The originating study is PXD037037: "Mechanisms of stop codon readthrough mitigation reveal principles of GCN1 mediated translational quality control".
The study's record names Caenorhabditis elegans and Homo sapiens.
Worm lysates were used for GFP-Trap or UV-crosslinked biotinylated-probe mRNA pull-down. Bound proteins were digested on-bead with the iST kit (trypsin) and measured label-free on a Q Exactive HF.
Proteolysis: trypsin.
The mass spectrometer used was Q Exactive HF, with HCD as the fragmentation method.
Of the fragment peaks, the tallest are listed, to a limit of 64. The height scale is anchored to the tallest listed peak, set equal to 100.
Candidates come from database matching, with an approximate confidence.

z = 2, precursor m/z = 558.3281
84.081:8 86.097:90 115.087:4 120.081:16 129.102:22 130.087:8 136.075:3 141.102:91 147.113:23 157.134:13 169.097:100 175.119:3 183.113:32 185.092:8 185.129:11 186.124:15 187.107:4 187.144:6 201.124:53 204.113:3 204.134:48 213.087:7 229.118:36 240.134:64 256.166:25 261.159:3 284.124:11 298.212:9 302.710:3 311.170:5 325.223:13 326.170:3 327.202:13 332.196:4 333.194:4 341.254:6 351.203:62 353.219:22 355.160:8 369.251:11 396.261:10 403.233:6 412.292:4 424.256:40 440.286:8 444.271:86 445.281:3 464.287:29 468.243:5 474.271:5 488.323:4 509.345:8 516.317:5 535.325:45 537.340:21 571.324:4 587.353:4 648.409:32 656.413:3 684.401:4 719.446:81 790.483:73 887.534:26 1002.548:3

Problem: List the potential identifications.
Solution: LDPAALALFGK (99%)

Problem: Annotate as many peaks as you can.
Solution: [(84.081, "K-17 immonium"), (86.097, "L/I immonium"), (120.081, "F immonium"), (129.102, "y(1)-18"), (130.087, "y(1)-17"), (141.102, "internal-PA-28"), (147.113, "y(1)"), (157.134, "internal-AL-28"), (169.097, "internal-PA"), (185.092, "internal-DP-28"), (185.129, "internal-AL"), (186.124, "y(2)-18"), (187.107, "y(2)-17"), (201.124, "a(2)"), (204.134, "y(2)"), (213.087, "internal-DP"), (229.118, "b(2)"), (240.134, "internal-PAA"), (256.166, "internal-AAL"), (261.159, "internal-LF"), (284.124, "internal-DPA"), (298.212, "internal-LAL"), (326.170, "b(3)"), (327.202, "internal-AALA"), (332.196, "internal-ALF"), (333.194, "y(3)-18"), (351.203, "y(3)"), (353.219, "internal-PAAL"), (355.160, "internal-DPAA"), (369.251, "internal-ALAL"), (424.256, "internal-PAALA"), (444.271, "y(9)^2"), (445.281, "internal-LALF"), (464.287, "y(4)"), (468.243, "b(5)"), (535.325, "y(5)"), (537.340, "internal-PAALAL"), (648.409, "y(6)"), (719.446, "y(7)"), (790.483, "y(8)"), (887.534, "y(9)")]

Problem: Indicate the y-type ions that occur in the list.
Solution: y1, y2, y3, y4, y5, y6, y7, y8 and y9.